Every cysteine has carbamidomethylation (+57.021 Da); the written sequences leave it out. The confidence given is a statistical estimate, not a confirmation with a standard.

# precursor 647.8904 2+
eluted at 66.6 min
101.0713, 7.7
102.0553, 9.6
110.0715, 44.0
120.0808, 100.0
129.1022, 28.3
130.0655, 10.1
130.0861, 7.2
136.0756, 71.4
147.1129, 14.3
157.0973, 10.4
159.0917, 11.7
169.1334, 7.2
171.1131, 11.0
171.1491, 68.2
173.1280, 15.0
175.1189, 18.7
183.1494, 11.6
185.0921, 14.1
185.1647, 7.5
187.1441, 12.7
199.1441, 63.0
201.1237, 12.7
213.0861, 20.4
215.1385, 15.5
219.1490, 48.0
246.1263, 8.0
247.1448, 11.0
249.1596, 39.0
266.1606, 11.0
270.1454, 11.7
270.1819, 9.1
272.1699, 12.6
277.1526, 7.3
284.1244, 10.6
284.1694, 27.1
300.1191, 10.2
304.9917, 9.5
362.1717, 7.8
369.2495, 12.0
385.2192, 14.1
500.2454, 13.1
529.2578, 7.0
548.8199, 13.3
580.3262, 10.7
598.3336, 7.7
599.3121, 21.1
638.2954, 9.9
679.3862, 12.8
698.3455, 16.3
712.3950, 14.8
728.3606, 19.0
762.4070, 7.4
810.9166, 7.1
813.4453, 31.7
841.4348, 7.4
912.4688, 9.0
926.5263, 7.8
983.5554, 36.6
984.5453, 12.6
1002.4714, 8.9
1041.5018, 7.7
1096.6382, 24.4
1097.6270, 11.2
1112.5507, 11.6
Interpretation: VVIGLTLVDTHK
Certainty: 99%
PTMs: none; Intensity explained: 39%; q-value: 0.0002; Observed mass: 1293.766 Da; Residues the ladder does not order: none
Peaks accounted for: y1 +K = 147.1129, y2 +H = 284.1694, y3 +T = 385.2192, y4 +D = 500.2454, y5 +V = 599.3121, y6 +L = 712.3950, y7 +T = 813.4453, y8 +L = 926.5263, y9 +G = 983.5554, y10 +I = 1096.6382, y10++ = 548.8199, b2 +VV = 199.1441, b4 +IG = 369.2495, y1-H2O = 129.1022, y1-NH3 = 130.0861, y2-H2O = 266.1606, a2 = 171.1491, int. VIG = 270.1819, immonium H = 110.0715

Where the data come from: Digested with trypsin. Spectra from Q Exactive HF-X, fragmentation method HCD.